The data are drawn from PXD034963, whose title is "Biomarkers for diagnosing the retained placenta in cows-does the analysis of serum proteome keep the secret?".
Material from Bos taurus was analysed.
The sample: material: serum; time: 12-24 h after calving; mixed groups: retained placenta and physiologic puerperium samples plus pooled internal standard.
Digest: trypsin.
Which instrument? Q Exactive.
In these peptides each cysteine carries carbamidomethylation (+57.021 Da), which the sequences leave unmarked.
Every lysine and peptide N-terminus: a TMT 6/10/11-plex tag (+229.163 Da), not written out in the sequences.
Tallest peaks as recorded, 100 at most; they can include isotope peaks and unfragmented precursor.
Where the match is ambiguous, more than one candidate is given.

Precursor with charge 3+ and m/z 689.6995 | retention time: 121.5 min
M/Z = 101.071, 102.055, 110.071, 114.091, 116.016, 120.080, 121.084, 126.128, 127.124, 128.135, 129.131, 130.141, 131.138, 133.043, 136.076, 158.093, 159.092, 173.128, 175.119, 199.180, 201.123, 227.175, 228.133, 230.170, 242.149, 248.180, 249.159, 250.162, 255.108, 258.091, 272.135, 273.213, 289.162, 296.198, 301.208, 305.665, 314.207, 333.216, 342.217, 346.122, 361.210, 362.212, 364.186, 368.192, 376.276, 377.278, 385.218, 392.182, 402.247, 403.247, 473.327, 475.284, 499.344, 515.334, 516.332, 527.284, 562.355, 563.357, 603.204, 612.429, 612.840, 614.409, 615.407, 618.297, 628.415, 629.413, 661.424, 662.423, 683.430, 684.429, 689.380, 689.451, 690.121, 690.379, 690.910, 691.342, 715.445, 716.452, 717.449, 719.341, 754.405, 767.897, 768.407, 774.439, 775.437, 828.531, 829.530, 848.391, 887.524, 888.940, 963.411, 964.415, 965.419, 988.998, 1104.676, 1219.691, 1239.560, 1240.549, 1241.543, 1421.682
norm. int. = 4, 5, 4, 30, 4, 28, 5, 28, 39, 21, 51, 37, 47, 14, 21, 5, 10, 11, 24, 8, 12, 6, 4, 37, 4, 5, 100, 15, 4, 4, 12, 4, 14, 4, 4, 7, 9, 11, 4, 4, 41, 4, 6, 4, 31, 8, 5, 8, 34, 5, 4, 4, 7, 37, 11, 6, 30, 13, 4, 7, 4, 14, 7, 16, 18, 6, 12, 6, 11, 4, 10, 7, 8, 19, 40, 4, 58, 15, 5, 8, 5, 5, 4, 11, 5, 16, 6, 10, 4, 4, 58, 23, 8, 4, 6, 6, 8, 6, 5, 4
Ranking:
1. MPCTEDYLSLILNRL (0.75)
2. MPCTEDYLLSILNRL (0.25)
The peaks leave doubt about the order of one residue pair.
Precursor neutral mass: 2066.077 Da
Fragment annotation (first sequence): 402.247 = y(3); 515.334 = y(4); 628.415 = y(5); 828.531 = y(7); 1104.676 = y(9); 1219.691 = y(10); 361.210 = b(1); 618.297 = b(3); 719.341 = b(4); 848.391 = b(5); 963.411 = b(6); 1239.560 = b(8); 114.091 = y(1)-H2O; 385.218 = y(3)-NH3; 1421.682 = b(10)-H2O; 333.216 = a(1); 296.198 = internal LSL-H2O; 314.207 = internal LSL; 346.122 = internal TED; 364.186 = internal YLS; 392.182 = internal DYL; 603.204 = internal PCTED; 102.055 = imm. E; 133.043 = imm. C(cam); 136.076 = imm. Y; 230.170 = whole tag; 126.128 = reporter ion; 127.124 = reporter ion; 128.135 = reporter ion; 129.131 = reporter ion; 130.141 = reporter ion; 131.138 = reporter ion; 362.212 = b(1) M+1; 403.247 = y(3) M+1; 516.332 = y(4) M+1; 629.413 = y(5) M+1; 829.530 = y(7) M+1; 964.415 = b(6) M+1; 965.419 = b(6) M+2